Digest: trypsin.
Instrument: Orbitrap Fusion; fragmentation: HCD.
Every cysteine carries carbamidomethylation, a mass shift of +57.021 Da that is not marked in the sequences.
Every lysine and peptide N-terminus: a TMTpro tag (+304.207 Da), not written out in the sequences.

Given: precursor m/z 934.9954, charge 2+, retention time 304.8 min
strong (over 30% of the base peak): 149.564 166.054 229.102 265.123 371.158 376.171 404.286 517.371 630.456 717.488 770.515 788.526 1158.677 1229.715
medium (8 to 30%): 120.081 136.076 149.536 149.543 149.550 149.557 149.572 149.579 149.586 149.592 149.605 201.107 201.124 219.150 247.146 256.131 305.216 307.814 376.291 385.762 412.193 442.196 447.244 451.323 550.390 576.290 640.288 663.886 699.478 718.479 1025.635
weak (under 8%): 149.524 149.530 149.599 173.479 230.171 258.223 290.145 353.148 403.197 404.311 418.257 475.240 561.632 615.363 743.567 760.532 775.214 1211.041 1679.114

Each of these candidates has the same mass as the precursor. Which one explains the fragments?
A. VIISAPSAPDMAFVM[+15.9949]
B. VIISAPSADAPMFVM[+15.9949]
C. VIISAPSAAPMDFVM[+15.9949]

It is B, VIISAPSADAPMFVM[+15.9949]. Matched b and y fragment ions: 8 for A, 11 for B and 8 for C.

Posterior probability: 0.99
Ions assigned: 166.054 [y1] | 265.123 [y2] | 412.193 [y3] | 640.288 [y5] | 404.286 [b1] | 517.371 [b2] | 630.456 [b3] | 717.488 [b4] | 788.526 [b5] | 1158.677 [b9] | 1229.715 [b10] | 201.124 [y2-CH4SO] | 576.290 [y5-CH4SO] | 699.478 [b4-H2O] | 770.515 [b5-H2O] | 1025.635 [b8-H2O] | 376.291 [a1] | 760.532 [a5] | 201.107 [internal PM-CO] | 219.150 [internal FV-CO] | 229.102 [internal PM] | 247.146 [internal FV] | 256.131 [internal SAP] | 371.158 [internal PSAD] | 376.171 [internal PMF] | 442.196 [internal PSADA] | 475.240 [internal PMFV] | 120.081 [immonium F] | 305.216 [intact tag]